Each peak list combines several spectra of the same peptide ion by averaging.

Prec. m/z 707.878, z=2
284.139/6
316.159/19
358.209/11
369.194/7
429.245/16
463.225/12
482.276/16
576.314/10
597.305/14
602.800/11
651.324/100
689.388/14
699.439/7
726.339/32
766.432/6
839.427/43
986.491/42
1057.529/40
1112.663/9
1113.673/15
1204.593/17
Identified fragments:
* 651.324 = y11++
* 839.427 = y7+
* 986.491 = y8+
* 1057.529 = y9+
* 726.339 = y6+
* 316.159 = internal PFA
* 1204.593 = y10+
* 429.245 = b4+
* 482.276 = y4+
* 689.388 = b6+
* 597.305 = y5+
* 463.225 = internal PFAF
* 602.800 = y10++
* 358.209 = b3+
* 576.314 = b5+
* 369.194 = y3+
Interpretation: IPFAFLEDIHGR (0.99)
Modifications: none; Formula: C67H99N17O17; Monoisotopic mass: 1413.7405 Da; Bonds covered: 9 of 11; Order not fixed by the main ion series: H10-R12

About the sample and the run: The biological material was derived from Zea mays. Which fragmentation method? CID.